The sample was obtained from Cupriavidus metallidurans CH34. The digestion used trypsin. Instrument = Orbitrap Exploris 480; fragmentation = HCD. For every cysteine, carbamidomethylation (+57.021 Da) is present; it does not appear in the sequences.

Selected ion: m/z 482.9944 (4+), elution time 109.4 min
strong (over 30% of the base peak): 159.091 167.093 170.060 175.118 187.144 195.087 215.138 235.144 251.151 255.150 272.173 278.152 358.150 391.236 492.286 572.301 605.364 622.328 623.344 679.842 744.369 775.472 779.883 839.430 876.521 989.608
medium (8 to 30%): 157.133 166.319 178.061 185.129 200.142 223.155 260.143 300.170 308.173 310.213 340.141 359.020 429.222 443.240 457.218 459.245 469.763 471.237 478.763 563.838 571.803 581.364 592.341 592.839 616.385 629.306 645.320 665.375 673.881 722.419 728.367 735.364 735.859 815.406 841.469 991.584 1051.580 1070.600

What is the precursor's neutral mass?
A neutral mass of 1927.948 Da follows from (m/z − 1.00728) × 4.

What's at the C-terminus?
It is arginine (R).

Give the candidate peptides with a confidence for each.
WLAAEDTFRPPWFHR (99%)

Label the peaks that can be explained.
159.091: imm W; 175.118: y1; 272.173: a2; 300.170: b2; 459.245: y3; 571.803: y8²⁺; 622.328: y9²⁺; 645.320: y4; 679.842: y10²⁺; 735.364: y11-H2O²⁺; 735.859: b12²⁺; 744.369: y11²⁺; 779.883: y12²⁺; 815.406: y13²⁺; 839.430: y6
Likely also present: VYGHLTGLLTLMK, 3+, precursor 482.61. Ions: 278.152: y2; 391.236: y3; 457.218: b4; 492.286: y4; 728.367: b7; 775.472: y7; 876.521: y8; 989.608: y9